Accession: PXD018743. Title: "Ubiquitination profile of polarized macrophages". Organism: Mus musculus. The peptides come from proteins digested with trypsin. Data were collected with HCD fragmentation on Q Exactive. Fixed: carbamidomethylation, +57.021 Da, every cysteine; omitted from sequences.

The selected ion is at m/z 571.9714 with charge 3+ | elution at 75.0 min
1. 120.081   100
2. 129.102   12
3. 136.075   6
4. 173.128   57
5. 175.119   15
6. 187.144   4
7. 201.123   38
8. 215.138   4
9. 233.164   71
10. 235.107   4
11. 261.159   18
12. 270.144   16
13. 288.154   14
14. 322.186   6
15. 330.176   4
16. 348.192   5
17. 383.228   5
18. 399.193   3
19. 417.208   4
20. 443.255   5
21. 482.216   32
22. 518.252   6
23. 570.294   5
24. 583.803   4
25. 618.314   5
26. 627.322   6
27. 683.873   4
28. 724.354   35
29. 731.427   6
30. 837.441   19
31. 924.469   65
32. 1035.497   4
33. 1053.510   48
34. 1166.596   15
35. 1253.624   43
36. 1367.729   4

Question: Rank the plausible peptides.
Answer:
- IFSLSLESLK[GG]CFR (0.99)

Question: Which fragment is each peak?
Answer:
120.081: Imm-F
173.128: int. SL-CO
175.119: y1
201.123: int. SL
233.164: a2
235.107: int. FS
261.159: b2
270.144: int. SLS-H2O
288.154: int. SLS
322.186: y2
330.176: b3-H2O
348.192: b3
482.216: y3
518.252: y7-H2O 2+
583.803: y8 2+
618.314: y9-H2O 2+
627.322: y9 2+
724.354: y4
837.441: y5
924.469: y6
1035.497: y7-H2O
1053.510: y7
1166.596: y8
1253.624: y9

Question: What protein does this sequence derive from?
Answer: Pleckstrin homology domain-containing family M member 1 (Plekhm1, Q7TSI1), residues 720 to 732.

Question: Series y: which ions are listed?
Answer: y1, y2, y3, y4, y5, y6, y7, y8 and y9.

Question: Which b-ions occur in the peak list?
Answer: b2 and b3.

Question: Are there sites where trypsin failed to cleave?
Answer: The peptide contains none.